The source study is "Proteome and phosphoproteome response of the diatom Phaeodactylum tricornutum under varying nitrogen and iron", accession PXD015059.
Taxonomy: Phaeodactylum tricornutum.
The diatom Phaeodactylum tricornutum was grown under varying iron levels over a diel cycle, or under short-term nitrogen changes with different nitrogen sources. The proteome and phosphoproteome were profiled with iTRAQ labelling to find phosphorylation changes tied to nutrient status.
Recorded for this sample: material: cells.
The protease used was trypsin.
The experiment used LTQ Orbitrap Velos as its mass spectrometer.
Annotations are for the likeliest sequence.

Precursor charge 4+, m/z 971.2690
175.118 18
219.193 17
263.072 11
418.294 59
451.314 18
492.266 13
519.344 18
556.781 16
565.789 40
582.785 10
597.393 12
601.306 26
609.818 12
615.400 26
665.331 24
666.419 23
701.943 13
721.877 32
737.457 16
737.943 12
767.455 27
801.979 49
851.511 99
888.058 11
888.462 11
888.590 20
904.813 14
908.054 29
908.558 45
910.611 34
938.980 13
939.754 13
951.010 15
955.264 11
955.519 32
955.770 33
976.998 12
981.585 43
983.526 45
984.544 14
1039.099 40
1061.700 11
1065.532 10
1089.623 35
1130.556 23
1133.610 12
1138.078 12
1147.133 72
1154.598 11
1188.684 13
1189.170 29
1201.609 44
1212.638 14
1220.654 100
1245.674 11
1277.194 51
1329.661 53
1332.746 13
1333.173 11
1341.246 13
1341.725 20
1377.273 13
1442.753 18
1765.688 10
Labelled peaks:
* 175.118 = y1
* 701.943 = y9^2
* 737.457 = y10^2
* 801.979 = y11^2
* 851.511 = y12^2
* 908.054 = y13^2
* 981.585 = y14^2
* 1039.099 = y15^2
* 1089.623 = y16^2
* 1147.133 = y17^2
* 1220.654 = y18^2
* 1277.194 = y19^2
* 1341.246 = y20^2
* 418.294 = b1
* 519.344 = b2
* 666.419 = b3
* 767.455 = b4
* 983.526 = b6
* 1130.556 = b7
* 1201.609 = b8
* 1329.661 = b9
* 1442.753 = b10
* 955.264 = parent-CH4SO^4
* 908.558 = y13^2 iso1
* 955.519 = parent-CH4SO^4 iso1
* 955.770 = parent-CH4SO^4 iso2
Peptide: (itraq8)-ITFTTDM(ox)AQLM(ox)DTDFIVEAVIENINLK(itraq8)R
Confidence: 99%
Matched intensity: 62%
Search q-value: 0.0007
Protein: 3-hydroxybutyryl-CoA dehydrogenase (PTTT1_LOCUS20315, A0A8J9TBS3)
Protein positions: 52-79
Taxon: Phaeodactylum tricornutum
Measured neutral mass: 3881.047 Da
Order not fixed by the main ion series: T5-D6, V20-K27